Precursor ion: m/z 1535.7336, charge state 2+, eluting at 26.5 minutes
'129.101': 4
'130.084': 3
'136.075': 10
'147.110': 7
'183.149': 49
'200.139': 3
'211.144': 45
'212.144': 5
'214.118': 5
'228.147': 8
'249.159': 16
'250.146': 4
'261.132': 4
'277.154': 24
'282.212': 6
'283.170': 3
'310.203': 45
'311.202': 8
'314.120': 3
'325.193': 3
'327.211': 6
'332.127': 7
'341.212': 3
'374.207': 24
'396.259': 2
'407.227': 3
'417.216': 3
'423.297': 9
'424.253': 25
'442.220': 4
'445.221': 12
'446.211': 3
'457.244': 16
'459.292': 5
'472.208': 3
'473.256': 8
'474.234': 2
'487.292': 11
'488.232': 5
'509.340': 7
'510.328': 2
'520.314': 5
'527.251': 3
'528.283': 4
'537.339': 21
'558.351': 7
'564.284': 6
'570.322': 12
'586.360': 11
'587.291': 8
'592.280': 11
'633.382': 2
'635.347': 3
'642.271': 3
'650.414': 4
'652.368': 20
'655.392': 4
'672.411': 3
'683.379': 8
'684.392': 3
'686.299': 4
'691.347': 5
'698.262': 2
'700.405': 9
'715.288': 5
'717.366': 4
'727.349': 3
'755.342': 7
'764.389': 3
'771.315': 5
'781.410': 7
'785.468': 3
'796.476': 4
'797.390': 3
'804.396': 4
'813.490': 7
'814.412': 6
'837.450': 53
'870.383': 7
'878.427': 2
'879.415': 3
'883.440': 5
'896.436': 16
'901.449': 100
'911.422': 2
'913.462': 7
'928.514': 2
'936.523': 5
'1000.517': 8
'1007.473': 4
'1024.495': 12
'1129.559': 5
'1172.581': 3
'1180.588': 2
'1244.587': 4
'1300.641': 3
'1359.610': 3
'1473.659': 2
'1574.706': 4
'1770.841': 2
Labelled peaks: 147.110 y_1; 457.244 y_3; 717.366 y_5; 804.396 y_6; 901.449 y_7; 1000.517 y_8; 1129.559 y_9; 1244.587 y_10; 1359.610 y_11; 1473.659 y_12; 1574.706 y_13; 277.154 b_2; 374.207 b_3; 487.292 b_4; 586.360 b_5; 700.405 b_6; 813.490 b_7; 928.514 b_8; 1172.581 b_10; 1300.641 b_11; 129.101 y_1-H2O; 130.084 y_1-NH3; 837.450 y_7-CH4SO; 883.440 y_7-H2O; 936.523 y_8-CH4SO; 1180.588 y_10-CH4SO; 683.379 b_6-NH3; 249.159 a_2; 672.411 a_6; 314.120 internal PSM(+15.99)-H2O; 332.127 internal PSM(+15.99); 424.253 internal PIVN; 537.339 internal PIVNL; 592.280 internal PSM(+15.99)LF; 642.271 internal PVTNDD; 652.368 internal PIVNLD; 755.342 internal PSM(+15.99)LFY; 136.075 immonium Y
Proposed sequence: LYPIVNLDEDQPVTNDDEVPSM(+15.99)LFYK [99%]
Modifications: oxidation on M22
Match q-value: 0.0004
From protein: Protein DIA2 (DIA2, Q08496)
Organism: Saccharomyces cerevisiae

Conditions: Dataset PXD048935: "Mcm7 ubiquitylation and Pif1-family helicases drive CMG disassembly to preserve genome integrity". This sample is of Saccharomyces cerevisiae origin. Sample details: strain: W303 background; material: cell extract immunoprecipitate; time: mid S-phase; extract: IgG immunoprecipitation, gel lane cut into 40 slices. Digestion protease: trypsin. Acquisition was done on Orbitrap Exploris 480.